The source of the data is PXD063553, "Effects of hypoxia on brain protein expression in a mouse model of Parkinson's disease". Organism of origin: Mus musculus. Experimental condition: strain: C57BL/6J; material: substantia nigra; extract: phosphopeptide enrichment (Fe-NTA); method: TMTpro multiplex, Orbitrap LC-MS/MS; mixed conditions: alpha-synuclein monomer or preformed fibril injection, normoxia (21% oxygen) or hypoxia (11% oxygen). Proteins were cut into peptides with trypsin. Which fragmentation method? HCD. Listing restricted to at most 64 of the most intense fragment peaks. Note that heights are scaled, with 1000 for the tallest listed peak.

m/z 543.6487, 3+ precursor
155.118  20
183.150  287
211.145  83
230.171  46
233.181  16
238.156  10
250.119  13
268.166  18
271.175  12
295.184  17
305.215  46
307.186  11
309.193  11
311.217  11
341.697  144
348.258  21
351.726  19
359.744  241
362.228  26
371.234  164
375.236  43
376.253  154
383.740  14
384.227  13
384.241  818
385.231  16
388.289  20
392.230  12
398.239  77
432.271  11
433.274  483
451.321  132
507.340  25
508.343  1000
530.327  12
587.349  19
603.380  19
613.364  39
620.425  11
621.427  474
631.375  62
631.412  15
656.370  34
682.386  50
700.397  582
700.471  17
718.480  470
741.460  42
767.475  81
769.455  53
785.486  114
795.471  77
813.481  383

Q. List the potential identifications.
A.
* (+304.21)-AGPTS(+79.97)LPLGK(+304.21), 0.95

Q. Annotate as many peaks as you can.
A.
y2: 508.343
b5-98: 700.397
b2: 433.274
y3: 621.427
y4: 718.480
b6-98: 813.481
internal LP-28: 183.150
y4(2+): 359.744
b1: 376.253
y1: 451.321
internal LP: 211.145
b4: 631.375
cleaved tag: 305.215
b4-18: 613.364
a1: 348.258
a4: 603.380
internal PLG: 268.166
y4-18: 700.471
b3: 530.327
y3(2+): 311.217

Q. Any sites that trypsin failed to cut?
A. None present.

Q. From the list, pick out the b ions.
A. b1, b2, b3 and b4.

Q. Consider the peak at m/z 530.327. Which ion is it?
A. m/z 530.327 is due to b3, that is, the first 3 residues (AGP), charge 1+.